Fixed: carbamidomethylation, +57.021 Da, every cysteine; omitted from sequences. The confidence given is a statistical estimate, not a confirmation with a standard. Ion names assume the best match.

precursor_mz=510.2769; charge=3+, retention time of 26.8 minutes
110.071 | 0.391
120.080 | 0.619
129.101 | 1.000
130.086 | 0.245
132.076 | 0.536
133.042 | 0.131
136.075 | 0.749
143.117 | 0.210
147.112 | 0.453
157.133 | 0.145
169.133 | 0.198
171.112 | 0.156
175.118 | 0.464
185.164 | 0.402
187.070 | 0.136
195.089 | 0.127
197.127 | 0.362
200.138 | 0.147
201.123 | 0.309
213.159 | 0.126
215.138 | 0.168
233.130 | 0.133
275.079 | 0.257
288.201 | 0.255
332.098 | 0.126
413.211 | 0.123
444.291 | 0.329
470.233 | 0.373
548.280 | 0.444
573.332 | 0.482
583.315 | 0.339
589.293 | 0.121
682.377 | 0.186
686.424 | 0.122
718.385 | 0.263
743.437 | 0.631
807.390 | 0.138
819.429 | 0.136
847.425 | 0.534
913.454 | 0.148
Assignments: 147.112 = y1 +K | 413.211 = y3 +HE | 470.233 = y4 +G | 583.315 = y5 +I | 682.377 = y6 +V | 548.280 = b4 | 718.385 = b6 +IG | 847.425 = b7 +E | 129.101 = y1-H2O | 130.086 = y1-NH3 | 120.080 = b2-NH3++ | 819.429 = a7 | 110.071 = immonium H | 136.075 = immonium Y
Best hit: VRYEIGEVIGHEK
Confidence in the match: 99%
Alternative assignments: -
PTMs: none
Monoisotopic mass: 1527.8045 Da
Precursor mass error: +2.8 ppm
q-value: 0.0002
Neutral mass: 1527.809 Da
Residues whose order the peaks leave open: V1-E4, I5-G6, H11-E12

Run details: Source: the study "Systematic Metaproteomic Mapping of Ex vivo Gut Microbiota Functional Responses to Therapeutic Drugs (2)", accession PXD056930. Experimental condition: organism: human gut metagenome; material: feces (ex vivo cultured gut microbiota). The digesting enzyme was trypsin. Spectra were recorded on Orbitrap Exploris 480 using HCD fragmentation.